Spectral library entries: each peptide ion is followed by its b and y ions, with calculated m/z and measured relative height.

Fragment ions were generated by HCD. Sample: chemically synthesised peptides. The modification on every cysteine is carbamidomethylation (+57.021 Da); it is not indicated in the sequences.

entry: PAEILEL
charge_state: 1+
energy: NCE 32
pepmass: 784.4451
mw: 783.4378
x: [169.097,261.145,298.140,374.229,411.224,524.308,653.350]
height: [190,20,1000,10,630,150,110]
label: ["b2+","y2+","b3+","y3+","b4+","b5+","b6+"]

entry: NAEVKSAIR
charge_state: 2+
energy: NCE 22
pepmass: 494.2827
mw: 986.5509
x: [175.119,186.087,315.130,337.221,359.240,401.743,414.198,437.261,446.272,574.367,673.436,802.478,813.446]
height: [278,694,736,97,97,792,472,514,472,1000,903,625,167]
label: ["y1+","b2+","b3+","y6++","y3+","y7++","b4+","y8++","y4+","y5+","y6+","y7+","b8+"]

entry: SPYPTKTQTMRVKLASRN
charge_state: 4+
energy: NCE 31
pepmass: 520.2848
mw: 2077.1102
x: [185.092,348.155,447.231,468.930,511.628,537.814,545.310,560.315,577.661,588.338,632.016,652.367,664.367,702.891,766.938,817.462,865.988]
height: [140,60,20,10,30,10,60,20,1000,50,350,20,20,50,30,30,20]
label: ["b2+","b3+","y4+","y12+++","y13+++","y9++","y14+++","y5+","y15+++","y10++","y16+++","y11++","y17+++","y12++","y13++","y14++","y15++"]

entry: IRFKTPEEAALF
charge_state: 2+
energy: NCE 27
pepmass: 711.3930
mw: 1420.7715
x: [166.086,270.192,279.170,350.207,417.261,436.753,501.274,536.793,545.356,572.311,628.854,646.404,776.383,872.499,877.430,1001.541,1072.579,1143.616,1256.700]
height: [120,40,190,20,20,30,70,290,60,1000,710,110,70,80,20,90,80,240,30]
label: ["y1+","b2+","y2+","y3+","b3+","b7++","b8++","b9++","b4+","b10++","b11++","b5+","y7+","b7+","y8+","b8+","b9+","b10+","b11+"]

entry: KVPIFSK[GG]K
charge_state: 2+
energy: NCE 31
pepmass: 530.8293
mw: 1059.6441
x: [147.113,228.171,389.251,417.248,466.782,476.283,623.351,736.435,833.488,932.556]
height: [20,130,50,460,20,90,380,100,1000,60]
label: ["y1+","b2+","y2+","y6++","y7++","y3+","y4+","y5+","y6+","y7+"]